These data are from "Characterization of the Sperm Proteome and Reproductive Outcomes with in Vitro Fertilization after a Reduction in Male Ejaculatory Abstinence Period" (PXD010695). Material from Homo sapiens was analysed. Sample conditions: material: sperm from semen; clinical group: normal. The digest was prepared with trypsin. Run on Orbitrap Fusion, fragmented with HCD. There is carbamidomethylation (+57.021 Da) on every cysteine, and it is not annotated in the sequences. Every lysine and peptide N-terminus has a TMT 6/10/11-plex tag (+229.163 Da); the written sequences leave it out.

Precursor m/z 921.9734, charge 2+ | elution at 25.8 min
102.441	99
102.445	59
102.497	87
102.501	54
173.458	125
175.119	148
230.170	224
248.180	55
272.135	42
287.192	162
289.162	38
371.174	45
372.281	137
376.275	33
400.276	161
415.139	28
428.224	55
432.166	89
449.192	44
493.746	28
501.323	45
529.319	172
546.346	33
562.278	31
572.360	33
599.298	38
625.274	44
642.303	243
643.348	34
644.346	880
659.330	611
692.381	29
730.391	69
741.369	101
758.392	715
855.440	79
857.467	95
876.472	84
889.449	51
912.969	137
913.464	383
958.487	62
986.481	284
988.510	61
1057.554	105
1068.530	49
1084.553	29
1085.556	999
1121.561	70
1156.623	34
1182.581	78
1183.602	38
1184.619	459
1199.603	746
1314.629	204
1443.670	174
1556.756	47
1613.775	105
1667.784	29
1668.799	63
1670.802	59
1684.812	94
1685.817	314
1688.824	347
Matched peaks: 1085.56 (b8), 644.35 (b4), 1199.60 (y10), 758.39 (b5), 659.33 (y5), 1184.62 (b9), 913.46 (prec-NH3^2), 986.48 (b7), 642.30 (y5-NH3), 230.17 (intact tag), 1314.63 (y11), 1443.67 (y12), 529.32 (b3), 287.19 (b1), 400.28 (b2), 175.12 (y1), 372.28 (a2), 912.97 (prec-H2O^2), 1057.55 (a8), 741.37 (b5-NH3), 857.47 (y7), 432.17 (y3-NH3), 855.44 (b6), 1182.58 (y10-NH3), 730.39 (a5), 958.49 (a7), 988.51 (y8), 1068.53 (b8-NH3), 1556.76 (y13), 371.17 (int. PLC), 501.32 (a3), 449.19 (y3), 272.14 (y2-NH3), 289.16 (y2), 1156.62 (a9), 562.28 (y4)
Best match: GIEDNPMVVPLCNR
Estimated confidence: very high
Modified residues: only the fixed ones
Elemental formula: C75[13C]4H132N21[15N]O24S2
Mass error: -0.5 ppm
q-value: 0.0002
Species: Homo sapiens